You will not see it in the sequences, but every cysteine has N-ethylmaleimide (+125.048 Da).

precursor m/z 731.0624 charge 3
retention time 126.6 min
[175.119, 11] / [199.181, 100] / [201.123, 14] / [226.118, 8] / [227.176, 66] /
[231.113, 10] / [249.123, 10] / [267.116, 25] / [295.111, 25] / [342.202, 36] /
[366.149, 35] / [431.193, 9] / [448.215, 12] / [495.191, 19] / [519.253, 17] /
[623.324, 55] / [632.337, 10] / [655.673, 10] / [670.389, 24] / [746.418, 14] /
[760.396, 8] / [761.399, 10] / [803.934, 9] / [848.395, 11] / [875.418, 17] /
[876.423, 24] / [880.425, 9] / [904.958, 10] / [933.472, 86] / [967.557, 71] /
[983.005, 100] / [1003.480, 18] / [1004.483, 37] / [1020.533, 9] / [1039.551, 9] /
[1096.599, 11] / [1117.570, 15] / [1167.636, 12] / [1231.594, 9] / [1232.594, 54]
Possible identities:
#1 LLVGSDDYGRDLTGVQNLKK (0.90)
PTMs: none; Formula: C95H159N27O32; Precursor mass error: +0.4 ppm; Matched intensity: 39%; Bonds covered: 6 of 19; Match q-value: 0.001; Source protein: Spectrin alpha chain (alpha-Spec, P13395); Residues: 1733-1752; Measured neutral mass: 2190.165 Da; Order not shown by the fragments: S5-D6, Y8-K20
Fragment ions: 199.181 -> a2 | 227.176 -> b2 | 655.673 -> y18^3 | 746.418 -> y13^2 | 803.934 -> y14^2 | 904.958 -> y16^2 | 933.472 -> y17^2 | 983.005 -> y18^2 | 1039.551 -> y19^2
Looks chimeric with: M(ox)FAEPSLPINQAK (2+), giving 295.111 -> b2 | 366.149 -> b3 | 495.191 -> b4 | 670.389 -> y6 | 967.557 -> y9 | 1096.599 -> y10 | 1167.636 -> y11

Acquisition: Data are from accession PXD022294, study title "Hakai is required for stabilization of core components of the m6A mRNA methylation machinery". Species of origin: Drosophila melanogaster. Proteins were digested with trypsin. The spectra come from Q Exactive Plus, and fragmentation was by HCD.